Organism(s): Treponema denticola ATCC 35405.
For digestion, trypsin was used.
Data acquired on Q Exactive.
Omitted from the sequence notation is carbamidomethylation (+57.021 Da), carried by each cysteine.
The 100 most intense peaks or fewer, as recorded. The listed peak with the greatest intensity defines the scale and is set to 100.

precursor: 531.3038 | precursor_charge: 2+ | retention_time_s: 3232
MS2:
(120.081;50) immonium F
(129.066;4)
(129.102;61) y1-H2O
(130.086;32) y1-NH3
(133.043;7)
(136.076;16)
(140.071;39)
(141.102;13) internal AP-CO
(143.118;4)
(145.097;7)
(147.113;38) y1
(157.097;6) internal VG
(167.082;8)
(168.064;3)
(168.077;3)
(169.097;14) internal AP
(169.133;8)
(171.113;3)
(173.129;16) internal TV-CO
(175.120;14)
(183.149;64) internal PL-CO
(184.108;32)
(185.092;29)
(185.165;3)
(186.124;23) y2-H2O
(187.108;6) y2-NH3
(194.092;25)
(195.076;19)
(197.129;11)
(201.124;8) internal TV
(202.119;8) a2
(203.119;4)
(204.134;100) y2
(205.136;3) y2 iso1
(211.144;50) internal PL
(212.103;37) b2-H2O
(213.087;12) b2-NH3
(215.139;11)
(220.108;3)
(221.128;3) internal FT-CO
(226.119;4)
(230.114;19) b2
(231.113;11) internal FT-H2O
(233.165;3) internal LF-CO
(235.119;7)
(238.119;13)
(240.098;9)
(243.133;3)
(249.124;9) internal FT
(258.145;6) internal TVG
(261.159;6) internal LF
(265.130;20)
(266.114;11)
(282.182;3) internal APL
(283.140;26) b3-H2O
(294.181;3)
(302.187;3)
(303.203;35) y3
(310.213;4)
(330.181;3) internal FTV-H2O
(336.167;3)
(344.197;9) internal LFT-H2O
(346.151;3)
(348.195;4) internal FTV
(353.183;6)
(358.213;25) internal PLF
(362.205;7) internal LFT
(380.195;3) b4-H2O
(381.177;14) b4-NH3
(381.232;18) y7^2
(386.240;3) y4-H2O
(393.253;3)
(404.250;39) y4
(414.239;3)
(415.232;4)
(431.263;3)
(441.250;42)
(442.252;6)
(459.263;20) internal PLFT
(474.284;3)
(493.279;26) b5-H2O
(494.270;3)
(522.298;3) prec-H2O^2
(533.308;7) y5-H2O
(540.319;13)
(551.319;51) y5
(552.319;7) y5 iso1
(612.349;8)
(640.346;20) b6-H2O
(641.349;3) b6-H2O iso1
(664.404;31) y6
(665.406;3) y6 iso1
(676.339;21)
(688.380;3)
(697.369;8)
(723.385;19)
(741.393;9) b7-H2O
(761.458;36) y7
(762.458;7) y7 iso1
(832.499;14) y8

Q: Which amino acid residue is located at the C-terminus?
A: It is lysine (K).

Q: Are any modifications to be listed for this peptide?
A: The answer is no.

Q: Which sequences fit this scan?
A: {"QTAPLFTVGK": 0.99}

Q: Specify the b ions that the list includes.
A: b2.

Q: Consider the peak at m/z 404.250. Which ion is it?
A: m/z 404.250 is y4: the last 4 residues (TVGK), charge 1+.

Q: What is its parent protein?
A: Uncharacterized protein (TDE_2416, Q73JK2), residues 112 to 121.